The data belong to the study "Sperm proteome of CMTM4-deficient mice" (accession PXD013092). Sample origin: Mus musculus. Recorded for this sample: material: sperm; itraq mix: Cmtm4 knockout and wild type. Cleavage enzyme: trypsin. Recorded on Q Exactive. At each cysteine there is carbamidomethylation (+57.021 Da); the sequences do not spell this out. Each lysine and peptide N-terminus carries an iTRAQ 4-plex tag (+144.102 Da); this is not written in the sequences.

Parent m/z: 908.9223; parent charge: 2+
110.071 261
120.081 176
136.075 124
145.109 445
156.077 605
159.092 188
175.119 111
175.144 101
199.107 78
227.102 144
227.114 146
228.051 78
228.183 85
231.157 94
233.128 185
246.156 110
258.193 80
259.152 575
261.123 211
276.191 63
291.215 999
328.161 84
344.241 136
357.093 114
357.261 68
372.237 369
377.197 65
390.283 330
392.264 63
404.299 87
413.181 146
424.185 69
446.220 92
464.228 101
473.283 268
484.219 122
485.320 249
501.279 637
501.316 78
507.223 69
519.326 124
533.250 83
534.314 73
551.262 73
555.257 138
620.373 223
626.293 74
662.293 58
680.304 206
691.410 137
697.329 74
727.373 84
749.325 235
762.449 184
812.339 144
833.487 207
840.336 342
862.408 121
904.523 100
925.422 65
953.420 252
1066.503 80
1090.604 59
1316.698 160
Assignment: TMSSECLLPYYTAH, 99%
Modified residues: only the fixed ones
Explained intensity: 30%
Cleavages seen: 11 of 13
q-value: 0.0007
Protein match: Golgi-associated RAB2B interactor protein 3 (Garin3, Q5STT6)
Protein positions: 7-20
Organism: Mus musculus
Termini: one end was not made by the enzyme
Annotation:
| m/z | ion |
|---|---|
| 156.077 | y1 |
| 145.109 | whole tag |
| 840.336 | b6 |
| 110.071 | immonium H |
| 953.420 | b7 |
| 680.304 | b5 |
| 227.114 | y2 |
| 812.339 | a6 |
| 136.075 | immonium Y |
| 246.156 | b1 |
| 464.228 | b3 |
| 446.220 | b3-H2O |
| 328.161 | y3 |
| 533.250 | b4-H2O |
| 1066.503 | b8 |
| 551.262 | b4 |
| 424.185 | internal-PYY |
| 925.422 | a7 |
| 377.197 | b2 |
| 662.293 | b5-H2O |